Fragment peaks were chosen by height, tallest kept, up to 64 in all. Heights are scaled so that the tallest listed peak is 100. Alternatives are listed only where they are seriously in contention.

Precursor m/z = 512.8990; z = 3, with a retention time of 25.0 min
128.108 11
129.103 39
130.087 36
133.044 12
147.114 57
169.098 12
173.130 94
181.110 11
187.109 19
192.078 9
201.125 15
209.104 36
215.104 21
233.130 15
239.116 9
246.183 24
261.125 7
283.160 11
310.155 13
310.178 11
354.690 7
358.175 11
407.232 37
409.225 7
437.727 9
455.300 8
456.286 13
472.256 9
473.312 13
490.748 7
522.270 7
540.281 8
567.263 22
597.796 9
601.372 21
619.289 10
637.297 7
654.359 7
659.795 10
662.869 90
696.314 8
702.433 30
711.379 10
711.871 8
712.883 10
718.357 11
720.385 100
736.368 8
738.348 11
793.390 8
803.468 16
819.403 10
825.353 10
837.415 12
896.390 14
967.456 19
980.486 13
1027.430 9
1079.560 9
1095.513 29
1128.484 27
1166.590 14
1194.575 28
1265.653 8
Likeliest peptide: TVAHTMAEEC[Carbamidomethyl]PYK (very strong, 99%)
Calculated monoisotopic mass: 1535.6749 Da | Precursor mass error: +0.2 ppm | Matched intensity: 35% | Backbone bonds with an ion: 10 of 12 | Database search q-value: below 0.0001 | Organism: Trichoplusia ni
Marked peaks: 129.103 [y1-H2O] | 130.087 [y1-NH3] | 133.044 [imm. C(cam)] | 147.114 [y1] | 173.130 [a2] | 201.125 [b2] | 310.155 [internal AHT] | 310.178 [y2] | 407.232 [y3] | 409.225 [b4] | 567.263 [y4] | 659.795 [y11-H2O++] | 696.314 [y5] | 825.353 [y6] | 896.390 [y7] | 1027.430 [y8] | 1128.484 [y9]

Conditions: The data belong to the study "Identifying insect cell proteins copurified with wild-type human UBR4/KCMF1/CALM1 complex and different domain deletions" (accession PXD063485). Origin (species): Trichoplusia ni. Sample conditions: strain: High Five cells; material: purified recombinant human UBR4/KCMF1/CALM1 complex with copurified insect proteins; extract: HisTrap affinity and size-exclusion purification. The proteins were cleaved with trypsin. Precursors were fragmented using HCD; instrument: Orbitrap Exploris 480.